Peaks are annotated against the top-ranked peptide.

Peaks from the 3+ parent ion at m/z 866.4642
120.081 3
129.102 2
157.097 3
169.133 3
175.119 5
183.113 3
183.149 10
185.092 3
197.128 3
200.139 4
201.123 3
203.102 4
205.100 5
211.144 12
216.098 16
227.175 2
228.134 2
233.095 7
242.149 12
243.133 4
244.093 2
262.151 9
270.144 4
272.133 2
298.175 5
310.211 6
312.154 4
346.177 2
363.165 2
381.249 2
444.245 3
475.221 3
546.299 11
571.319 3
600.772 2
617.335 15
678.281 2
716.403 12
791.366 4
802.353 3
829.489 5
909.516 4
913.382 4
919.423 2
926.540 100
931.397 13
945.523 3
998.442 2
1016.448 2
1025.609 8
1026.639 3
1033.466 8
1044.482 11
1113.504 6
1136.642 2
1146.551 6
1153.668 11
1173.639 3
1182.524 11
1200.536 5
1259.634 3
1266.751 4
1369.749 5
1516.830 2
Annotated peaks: {"926.540": "y9", "216.098": "internal QD-CO", "617.335": "y6", "931.397": "b8", "716.403": "y7", "211.144": "internal PL", "242.149": "internal IQ", "1044.482": "b9", "1153.668": "y11", "546.299": "y5", "183.149": "internal PL-CO", "1025.609": "y10", "310.211": "internal VPL", "1113.504": "b10-H2O", "298.175": "b3-H2O", "175.119": "y1", "1200.536": "b11-H2O", "829.489": "y8", "243.133": "internal EL", "203.102": "b2", "913.382": "b8-H2O", "1266.751": "y12", "909.516": "y9-NH3", "200.139": "internal QV-CO", "201.123": "internal LS", "169.133": "internal VP-CO", "444.245": "b4", "802.353": "b7", "183.113": "internal LS-H2O", "185.092": "b2-H2O", "197.128": "internal VP", "1136.642": "y11-NH3", "244.093": "internal QD", "381.249": "internal PLVA", "227.175": "internal LL", "228.134": "internal QV", "272.133": "y2-NH3"}
Candidate: TTIQDQDELSSLLQVPLVAGTVNR
Estimated confidence: 99%
Formula: C111H189N31O40
Theoretical neutral mass: 2596.3708 Da
Error: -0.0 ppm
Backbone bonds with an ion: 14 of 23
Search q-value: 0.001
Precursor neutral mass: 2596.371 Da
Stretches of unproven order: I3-Q4, D5-D7, S10-L12, G20-N23

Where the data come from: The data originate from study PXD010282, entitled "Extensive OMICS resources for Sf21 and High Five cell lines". Species in the dataset: Spodoptera frugiperda and Trichoplusia ni. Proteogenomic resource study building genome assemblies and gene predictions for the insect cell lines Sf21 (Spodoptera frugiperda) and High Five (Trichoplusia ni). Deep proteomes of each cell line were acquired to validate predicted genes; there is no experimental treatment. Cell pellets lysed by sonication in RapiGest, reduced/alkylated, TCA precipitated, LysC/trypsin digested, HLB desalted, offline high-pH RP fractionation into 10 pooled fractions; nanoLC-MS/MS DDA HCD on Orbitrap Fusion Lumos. Proteins were digested with trypsin. The peak lists were processed by MaxQuant, which moves fragments of known charge to their 1+ m/z.